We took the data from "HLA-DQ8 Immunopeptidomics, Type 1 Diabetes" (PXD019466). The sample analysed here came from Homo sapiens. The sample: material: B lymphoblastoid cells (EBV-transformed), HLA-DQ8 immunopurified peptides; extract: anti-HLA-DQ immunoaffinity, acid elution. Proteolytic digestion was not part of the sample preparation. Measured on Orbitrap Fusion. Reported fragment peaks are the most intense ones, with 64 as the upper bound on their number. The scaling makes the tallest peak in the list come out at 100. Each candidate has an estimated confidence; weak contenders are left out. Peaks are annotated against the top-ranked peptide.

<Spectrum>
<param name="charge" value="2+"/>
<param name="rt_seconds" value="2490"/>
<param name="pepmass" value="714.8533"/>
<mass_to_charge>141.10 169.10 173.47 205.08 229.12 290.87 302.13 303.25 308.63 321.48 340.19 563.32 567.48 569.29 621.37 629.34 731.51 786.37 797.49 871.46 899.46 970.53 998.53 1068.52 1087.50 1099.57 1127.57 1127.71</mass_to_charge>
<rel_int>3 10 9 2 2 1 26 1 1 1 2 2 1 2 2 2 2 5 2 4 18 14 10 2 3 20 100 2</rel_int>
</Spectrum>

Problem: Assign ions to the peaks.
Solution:
int PA-CO 141.10
int PA 169.10
y2 205.08
b2 229.12
y3 302.13
a8 871.46
b8 899.46
a9 970.53
b9 998.53
y10 1087.50
a10 1099.57
b10 1127.57

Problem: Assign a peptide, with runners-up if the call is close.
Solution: IDIADRSQVEPAD - 0.99

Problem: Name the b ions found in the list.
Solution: b2, b8, b9 and b10.

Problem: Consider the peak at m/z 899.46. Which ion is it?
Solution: m/z 899.46 corresponds to b8, i.e. the first 8 residues (IDIADRSQ), charge 1+.

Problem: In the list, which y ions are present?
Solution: y2, y3 and y10.

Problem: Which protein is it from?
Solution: Phosphatidylinositol transfer protein beta isoform (PITPNB, P48739), residues 141 to 153.